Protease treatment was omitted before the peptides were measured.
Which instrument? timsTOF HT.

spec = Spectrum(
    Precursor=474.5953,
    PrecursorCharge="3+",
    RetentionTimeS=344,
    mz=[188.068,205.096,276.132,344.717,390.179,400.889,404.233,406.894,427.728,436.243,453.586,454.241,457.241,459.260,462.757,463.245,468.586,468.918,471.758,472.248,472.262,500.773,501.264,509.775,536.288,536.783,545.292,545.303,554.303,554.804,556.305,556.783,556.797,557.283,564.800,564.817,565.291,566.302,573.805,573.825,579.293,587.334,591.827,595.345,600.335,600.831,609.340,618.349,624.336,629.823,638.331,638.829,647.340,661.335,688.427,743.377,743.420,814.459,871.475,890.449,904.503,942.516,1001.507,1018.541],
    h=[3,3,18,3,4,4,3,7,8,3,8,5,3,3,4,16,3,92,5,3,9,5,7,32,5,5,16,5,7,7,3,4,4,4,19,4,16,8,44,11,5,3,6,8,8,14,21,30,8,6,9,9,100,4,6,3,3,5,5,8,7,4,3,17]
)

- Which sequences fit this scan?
  1. KFQNSERKKAW (confidence 99%)

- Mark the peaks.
  y1: 205.096
y2: 276.132
y5++: 344.717
int(FQN): 390.179
b3: 404.233
prec-H2O+++: 468.586
prec-NH3+++: 468.918
b8-H2O++: 500.773
b8-NH3++: 501.264
b8++: 509.775
y9-H2O++: 564.800
b9-H2O++: 564.817
y9-NH3++: 565.291
y9++: 573.805
b9++: 573.825
b10-H2O++: 600.335
b10-NH3++: 600.831
b10++: 609.340
y10-H2O++: 638.331
y10-NH3++: 638.829
y10++: 647.340
y5: 688.427
b7: 890.449
y7: 904.503
b8-NH3: 1001.507
b8: 1018.541

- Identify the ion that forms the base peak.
  The signal at m/z 647.340 is annotated y10++: the last 10 residues (FQNSERKKAW), charge 2+.

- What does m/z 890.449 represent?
  Assignment for m/z 890.449: b7, i.e. the first 7 residues (KFQNSER), charge 1+.